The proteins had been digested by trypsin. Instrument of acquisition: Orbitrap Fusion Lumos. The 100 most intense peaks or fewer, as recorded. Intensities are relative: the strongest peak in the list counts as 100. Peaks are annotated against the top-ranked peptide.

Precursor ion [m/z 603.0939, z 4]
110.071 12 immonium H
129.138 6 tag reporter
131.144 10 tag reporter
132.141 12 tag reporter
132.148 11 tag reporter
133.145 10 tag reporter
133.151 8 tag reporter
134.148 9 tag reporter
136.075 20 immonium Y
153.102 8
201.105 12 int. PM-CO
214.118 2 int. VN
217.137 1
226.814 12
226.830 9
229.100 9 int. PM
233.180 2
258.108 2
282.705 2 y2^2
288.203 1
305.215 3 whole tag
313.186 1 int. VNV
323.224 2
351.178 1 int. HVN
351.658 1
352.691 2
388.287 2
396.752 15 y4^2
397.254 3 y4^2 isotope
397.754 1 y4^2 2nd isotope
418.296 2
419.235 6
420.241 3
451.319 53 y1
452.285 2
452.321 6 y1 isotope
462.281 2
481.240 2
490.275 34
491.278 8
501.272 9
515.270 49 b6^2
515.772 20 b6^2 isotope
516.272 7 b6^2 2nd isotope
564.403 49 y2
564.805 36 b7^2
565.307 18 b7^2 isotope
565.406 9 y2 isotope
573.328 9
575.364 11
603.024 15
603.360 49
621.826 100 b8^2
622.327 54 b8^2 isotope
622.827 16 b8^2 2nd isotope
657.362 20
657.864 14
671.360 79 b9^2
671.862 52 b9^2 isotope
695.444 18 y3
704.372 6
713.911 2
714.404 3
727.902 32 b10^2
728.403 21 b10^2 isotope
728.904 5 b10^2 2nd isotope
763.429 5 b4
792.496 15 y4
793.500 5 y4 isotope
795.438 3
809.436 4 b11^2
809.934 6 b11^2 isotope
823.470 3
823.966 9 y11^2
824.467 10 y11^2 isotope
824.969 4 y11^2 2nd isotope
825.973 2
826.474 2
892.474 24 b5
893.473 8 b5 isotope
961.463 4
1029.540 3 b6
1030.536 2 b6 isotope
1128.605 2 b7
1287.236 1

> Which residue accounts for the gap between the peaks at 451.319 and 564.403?
Observed 113.084, residue mass 113.084, matched to leucine or isoleucine (L/I).

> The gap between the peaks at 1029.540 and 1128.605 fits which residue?
A residue mass of 99.068, that of valine (V), matches the observed gap of 99.065.

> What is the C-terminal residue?
K, lysine.

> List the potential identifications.
(tmtpro)-DVLMEHVNVLYPMLK(tmtpro)
Estimated probability: 0.99

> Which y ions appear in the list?
y1, y2, y3, y4 and y11.

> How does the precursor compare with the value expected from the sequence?
Theoretical m/z 603.0937; mass error +0.3 ppm.